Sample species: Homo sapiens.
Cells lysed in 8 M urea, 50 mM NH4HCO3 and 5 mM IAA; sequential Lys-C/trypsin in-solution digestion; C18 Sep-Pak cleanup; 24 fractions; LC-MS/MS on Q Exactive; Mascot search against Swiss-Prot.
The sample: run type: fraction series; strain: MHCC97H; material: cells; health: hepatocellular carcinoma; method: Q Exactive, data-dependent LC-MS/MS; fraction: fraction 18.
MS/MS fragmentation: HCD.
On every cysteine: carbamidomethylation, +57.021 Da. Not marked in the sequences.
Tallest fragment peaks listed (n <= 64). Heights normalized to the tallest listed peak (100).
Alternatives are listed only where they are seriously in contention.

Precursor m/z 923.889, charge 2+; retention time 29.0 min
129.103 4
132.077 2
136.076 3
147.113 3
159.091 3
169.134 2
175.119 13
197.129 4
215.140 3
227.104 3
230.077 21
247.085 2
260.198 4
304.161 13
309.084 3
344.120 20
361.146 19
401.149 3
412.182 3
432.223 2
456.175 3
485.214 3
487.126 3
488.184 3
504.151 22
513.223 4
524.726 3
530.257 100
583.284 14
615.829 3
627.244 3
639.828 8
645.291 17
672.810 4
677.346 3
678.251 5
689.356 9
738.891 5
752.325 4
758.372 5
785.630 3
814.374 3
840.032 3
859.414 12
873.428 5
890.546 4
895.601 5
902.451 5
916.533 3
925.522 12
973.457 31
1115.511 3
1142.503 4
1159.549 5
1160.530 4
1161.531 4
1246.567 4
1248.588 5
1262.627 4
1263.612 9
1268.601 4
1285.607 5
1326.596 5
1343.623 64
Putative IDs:
#1 NDNCPSWNTIDPEER: 99%
PTMs: only the fixed ones
Chemical formula: C75H111N23O30S
Theoretical neutral mass: 1845.7588 Da
Explained intensity: 61%
Bonds covered: 11 of 14
Protein match: Calpain-2 catalytic subunit (CAPN2, P17655)
Location: 298-312
Species: Homo sapiens
Neutral mass: 1845.763 Da
Order not fixed by the main ion series: N1-D2, I10-D11, P12-E13
Peak labels: 159.091 is immonium W, 175.119 is y1, 197.129 is int TI-H2O, 215.140 is int TI, 227.104 is int PE, 230.077 is b2, 304.161 is y2, 344.120 is b3, 485.214 is int PSWN, 487.126 is b4-NH3, 504.151 is b4, 530.257 is y4, 752.325 is y12++, 758.372 is y6, 859.414 is y7, 973.457 is y8, 1142.503 is y9-NH3, 1159.549 is y9, 1246.567 is y10, 1326.596 is y11-NH3, 1343.623 is y11